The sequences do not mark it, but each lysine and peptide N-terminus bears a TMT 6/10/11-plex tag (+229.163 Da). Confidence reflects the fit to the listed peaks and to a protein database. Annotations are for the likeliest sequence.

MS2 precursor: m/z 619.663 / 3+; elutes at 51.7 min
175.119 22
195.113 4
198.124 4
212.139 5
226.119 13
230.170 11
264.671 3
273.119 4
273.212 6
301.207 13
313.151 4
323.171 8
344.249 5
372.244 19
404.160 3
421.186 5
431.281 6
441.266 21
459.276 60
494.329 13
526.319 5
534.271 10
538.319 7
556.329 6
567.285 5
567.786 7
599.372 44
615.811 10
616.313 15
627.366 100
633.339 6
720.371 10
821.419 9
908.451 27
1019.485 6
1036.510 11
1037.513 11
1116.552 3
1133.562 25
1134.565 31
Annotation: 175.119 is y1 +R; 421.186 is y3 +MD; 534.271 is y4 +L; 633.339 is y5 +V; 720.371 is y6 +S; 821.419 is y7 +T; 908.451 is y8 +S; 1036.510 is y9 +Q; 1133.562 is y10 +P; 567.285 is y10^2; 615.811 is y11^2 +P; 301.207 is b1 +A; 372.244 is b2 +A; 459.276 is b3 +S; 556.329 is b4 +P; 627.366 is b5 +A; 273.119 is y2-NH3; 404.160 is y3-NH3; 616.313 is y5-NH3; 1019.485 is y9-NH3; 441.266 is b3-H2O; 538.319 is b4-H2O; 273.212 is a1; 344.249 is a2; 431.281 is a3; 599.372 is a5; 195.113 is internal PP; 198.124 is internal PQ-CO; 226.119 is internal PQ; 313.151 is internal PQS; 323.171 is internal PPQ; 230.170 is tag ion; 567.786 is y10^2 13C; 1037.513 is y9 13C; 1134.565 is y10 13C
Candidates:
- AASPAPPQSTSVLMDR [confident, 99%]
Modified residues: only the fixed ones; Intensity explained: 95%; Bonds covered: 14 of 15; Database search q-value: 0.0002; Neutral mass: 1855.967 Da; Residues the ladder does not order: M14-D15

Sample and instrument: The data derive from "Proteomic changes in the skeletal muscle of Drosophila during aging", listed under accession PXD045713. The origin of the sample is Drosophila melanogaster. Experimental condition: run type: fraction series; strain: w1118; material: thorax (skeletal muscle), male; mixed conditions: age 1 week and 8 weeks; fraction: 12. Proteins were proteolysed with trypsin. Instrument = Orbitrap Fusion; fragmentation = HCD.